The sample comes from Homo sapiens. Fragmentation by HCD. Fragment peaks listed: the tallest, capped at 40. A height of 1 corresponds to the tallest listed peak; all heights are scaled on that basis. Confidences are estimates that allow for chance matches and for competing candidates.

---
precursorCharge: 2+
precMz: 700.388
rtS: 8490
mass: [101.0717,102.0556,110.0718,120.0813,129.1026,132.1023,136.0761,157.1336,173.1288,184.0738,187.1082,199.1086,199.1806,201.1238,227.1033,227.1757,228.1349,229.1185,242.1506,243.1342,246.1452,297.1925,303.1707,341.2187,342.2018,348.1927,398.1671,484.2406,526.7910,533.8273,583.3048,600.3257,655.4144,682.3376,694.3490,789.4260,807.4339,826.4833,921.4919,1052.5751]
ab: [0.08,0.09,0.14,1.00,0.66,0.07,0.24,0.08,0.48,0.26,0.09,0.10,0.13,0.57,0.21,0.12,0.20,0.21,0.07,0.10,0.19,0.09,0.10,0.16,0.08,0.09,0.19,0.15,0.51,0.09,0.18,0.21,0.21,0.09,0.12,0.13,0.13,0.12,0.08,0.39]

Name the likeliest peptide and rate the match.
1. SLFPEGNPAKINL, very high

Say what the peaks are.
132.1023 (y1), 246.1452 (y2), 655.4144 (y6), 826.4833 (y8), 1052.5751 (y10), 526.7910 (y10++), 600.3257 (y11++), 201.1238 (b2), 348.1927 (b3), 228.1349 (y2-H2O), 229.1185 (y2-NH3), 341.2187 (y3-H2O), 342.2018 (y3-NH3), 173.1288 (a2), 199.1086 (internal PE-CO), 227.1033 (internal PE), 297.1925 (internal PAK), 398.1671 (internal PEGN), 102.0556 (E immonium), 120.0813 (F immonium)

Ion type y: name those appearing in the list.
y1, y2, y6, y8, y10 and y11.

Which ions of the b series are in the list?
b2 and b3.

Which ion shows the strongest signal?
The peak at m/z 120.0813 comes from F immonium, that is, the immonium ion of phenylalanine.

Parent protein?
Unconventional myosin-Ib (MYO1B, O43795), residues 552 to 564.